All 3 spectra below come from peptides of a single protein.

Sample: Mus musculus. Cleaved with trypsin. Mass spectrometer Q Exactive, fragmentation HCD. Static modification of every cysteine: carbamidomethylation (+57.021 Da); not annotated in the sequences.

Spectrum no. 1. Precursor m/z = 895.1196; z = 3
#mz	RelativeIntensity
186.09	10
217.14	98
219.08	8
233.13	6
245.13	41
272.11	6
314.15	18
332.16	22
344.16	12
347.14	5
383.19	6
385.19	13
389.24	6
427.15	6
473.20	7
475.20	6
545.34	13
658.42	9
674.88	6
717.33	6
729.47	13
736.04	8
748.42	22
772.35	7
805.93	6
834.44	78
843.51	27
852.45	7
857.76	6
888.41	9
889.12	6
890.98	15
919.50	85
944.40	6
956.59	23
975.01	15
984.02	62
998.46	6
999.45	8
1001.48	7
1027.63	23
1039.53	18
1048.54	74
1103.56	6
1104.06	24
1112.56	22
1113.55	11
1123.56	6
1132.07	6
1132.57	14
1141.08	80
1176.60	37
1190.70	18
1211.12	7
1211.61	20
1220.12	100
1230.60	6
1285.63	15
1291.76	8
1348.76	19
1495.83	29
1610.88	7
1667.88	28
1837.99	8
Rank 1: IMSAGQEEGIGDFGTYALNALRLEK
Est. probability: 0.99
Ion assignments: 389.24 = y3 | 545.34 = y4 | 658.42 = y5 | 729.47 = y6 | 843.51 = y7 | 956.59 = y8 | 1027.63 = y9 | 1190.70 = y10 | 1348.76 = y12 | 674.88 = y12++ | 1495.83 = y13 | 748.42 = y13++ | 805.93 = y14++ | 1667.88 = y15 | 834.44 = y15++ | 890.98 = y16++ | 1837.99 = y17 | 919.50 = y17++ | 984.02 = y18++ | 1048.54 = y19++ | 1112.56 = y20++ | 1141.08 = y21++ | 1176.60 = y22++ | 1220.12 = y23++ | 1285.63 = y24++ | 245.13 = b2 | 332.16 = b3 | 717.33 = b7 | 975.01 = y18-H2O++ | 1039.53 = y19-H2O++ | 1103.56 = y20-H2O++ | 1104.06 = y20-NH3++ | 1132.07 = y21-H2O++ | 1132.57 = y21-NH3++ | 1211.12 = y23-H2O++ | 1211.61 = y23-NH3++ | 314.15 = b3-H2O | 385.19 = b4-H2O | 998.46 = b10-H2O | 999.45 = b10-NH3 | 217.14 = a2 | 889.12 = parent-H2O+++ | 186.09 = GQ internal | 219.08 = MS internal | 344.16 = SAGQ internal | 347.14 = MSAG internal

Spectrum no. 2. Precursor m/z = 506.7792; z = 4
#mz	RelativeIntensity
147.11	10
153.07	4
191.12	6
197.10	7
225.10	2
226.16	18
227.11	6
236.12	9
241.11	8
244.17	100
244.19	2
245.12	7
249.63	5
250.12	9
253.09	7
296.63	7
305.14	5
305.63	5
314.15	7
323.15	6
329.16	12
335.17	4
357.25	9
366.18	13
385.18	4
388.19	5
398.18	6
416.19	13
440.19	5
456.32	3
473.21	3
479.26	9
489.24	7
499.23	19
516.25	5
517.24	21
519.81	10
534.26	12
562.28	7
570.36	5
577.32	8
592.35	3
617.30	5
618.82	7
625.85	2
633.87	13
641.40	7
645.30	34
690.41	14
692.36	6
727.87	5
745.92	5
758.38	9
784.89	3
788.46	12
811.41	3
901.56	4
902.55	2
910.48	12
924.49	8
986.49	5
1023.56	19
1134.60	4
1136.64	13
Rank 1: GRDSTQLLDHLFANVIPK
Est. probability: 0.99
Ion assignments: 147.11 = y1 | 244.17 = y2 | 357.25 = y3 | 456.32 = y4 | 570.36 = y5 | 641.40 = y6 | 788.46 = y7 | 901.56 = y8 | 519.81 = y9++ | 577.32 = y10++ | 633.87 = y11++ | 690.41 = y12++ | 329.16 = b3 | 416.19 = b4 | 517.24 = b5 | 645.30 = b6 | 323.15 = b6++ | 758.38 = b7 | 986.49 = b9 | 562.28 = b10++ | 618.82 = b11++ | 692.36 = b12++ | 727.87 = b13++ | 784.89 = b14++ | 226.16 = y2-H2O | 745.92 = y13-NH3++ | 197.10 = b2-NH3 | 398.18 = b4-H2O | 499.23 = b5-H2O | 250.12 = b5-H2O++ | 314.15 = b6-H2O++ | 388.19 = a4 | 489.24 = a5 | 617.30 = a6 | 225.10 = DH-CO internal | 253.09 = DH internal | 366.18 = LDH internal | 479.26 = LLDH internal

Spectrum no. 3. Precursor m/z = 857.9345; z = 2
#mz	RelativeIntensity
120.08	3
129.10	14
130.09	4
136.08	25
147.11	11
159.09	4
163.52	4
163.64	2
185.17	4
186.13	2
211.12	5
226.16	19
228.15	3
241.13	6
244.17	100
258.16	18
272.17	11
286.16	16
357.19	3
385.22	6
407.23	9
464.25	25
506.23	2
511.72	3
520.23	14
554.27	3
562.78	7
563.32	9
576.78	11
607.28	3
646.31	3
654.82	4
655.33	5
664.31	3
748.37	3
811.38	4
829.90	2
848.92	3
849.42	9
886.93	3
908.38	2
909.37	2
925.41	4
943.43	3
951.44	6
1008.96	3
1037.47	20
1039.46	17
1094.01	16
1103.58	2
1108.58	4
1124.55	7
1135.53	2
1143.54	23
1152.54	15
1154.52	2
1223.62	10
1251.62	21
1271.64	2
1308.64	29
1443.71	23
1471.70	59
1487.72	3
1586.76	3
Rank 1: ARESYGFNNIVGYPK
Est. probability: 0.99
Ion assignments: 147.11 = y1 | 244.17 = y2 | 407.23 = y3 | 464.25 = y4 | 563.32 = y5 | 1108.58 = y10 | 1271.64 = y11 | 1487.72 = y13 | 228.15 = b2 | 357.19 = b3 | 607.28 = b5 | 664.31 = b6 | 811.38 = b7 | 925.41 = b8 | 1039.46 = b9 | 520.23 = b9++ | 1152.54 = b10 | 576.78 = b10++ | 1251.62 = b11 | 1308.64 = b12 | 654.82 = b12++ | 1471.70 = b13 | 129.10 = y1-H2O | 130.09 = y1-NH3 | 226.16 = y2-H2O | 211.12 = b2-NH3 | 511.72 = b9-NH3++ | 646.31 = b12-NH3++ | 1124.55 = a10 | 1223.62 = a11 | 1443.71 = a13 | 848.92 = parent-H2O++ | 849.42 = parent-NH3++ | 120.08 = immonium F | 136.08 = immonium Y

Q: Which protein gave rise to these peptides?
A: Dimethylglycine dehydrogenase, mitochondrial (Dmgdh, Q9DBT9).

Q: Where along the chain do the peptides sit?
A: ARESYGFNNIVGYPK (438-452), GRDSTQLLDHLFANVIPK (537-554), IMSAGQEEGIGDFGTYALNALRLEK (691-715).

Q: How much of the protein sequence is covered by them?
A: In residues: 58 of 869, or 7%.